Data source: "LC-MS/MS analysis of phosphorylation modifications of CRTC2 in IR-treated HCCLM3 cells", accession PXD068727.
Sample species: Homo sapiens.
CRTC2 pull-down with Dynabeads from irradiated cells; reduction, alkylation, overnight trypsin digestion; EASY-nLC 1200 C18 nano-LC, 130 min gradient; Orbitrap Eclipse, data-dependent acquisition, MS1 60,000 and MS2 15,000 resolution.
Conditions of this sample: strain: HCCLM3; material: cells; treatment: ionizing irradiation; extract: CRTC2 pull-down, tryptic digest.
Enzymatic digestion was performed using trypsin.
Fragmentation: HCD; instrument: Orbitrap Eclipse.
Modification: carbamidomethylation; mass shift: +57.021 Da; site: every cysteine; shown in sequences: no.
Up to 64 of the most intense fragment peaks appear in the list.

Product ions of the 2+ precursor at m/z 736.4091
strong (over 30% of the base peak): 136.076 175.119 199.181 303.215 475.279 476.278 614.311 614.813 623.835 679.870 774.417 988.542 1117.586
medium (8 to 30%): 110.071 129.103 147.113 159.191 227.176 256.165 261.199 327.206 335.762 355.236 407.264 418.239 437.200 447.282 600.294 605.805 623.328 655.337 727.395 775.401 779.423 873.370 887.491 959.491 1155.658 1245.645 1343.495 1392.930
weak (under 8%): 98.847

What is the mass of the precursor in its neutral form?
Result 1470.804 Da; calc: (m/z − 1.00728) × 2.

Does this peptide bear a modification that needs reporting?
No modification to report.

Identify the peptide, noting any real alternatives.
* ILQETLNELDKR (high)

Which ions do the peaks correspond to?
y1 at 175.119; a2 at 199.181; b2 at 227.176; y2 at 303.215; b3 at 355.236; y3 at 418.239; y10-H2O++ at 614.311; y10-NH3++ at 614.813; y10++ at 623.328; y10++ isotope at 623.835; y11++ at 679.870; precursor-H2O++ at 727.395; y6 at 774.417; y7 at 887.491; y8 at 988.542; y9 at 1117.586; y10 at 1245.645

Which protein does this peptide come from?
Signal transducer and activator of transcription 2 (STAT2, P52630), residues 198 to 209.

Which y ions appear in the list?
y1, y2, y3, y6, y7, y8, y9, y10 and y11.

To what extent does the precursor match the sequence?
A theoretical m/z of 736.4094 puts the error at -0.4 ppm.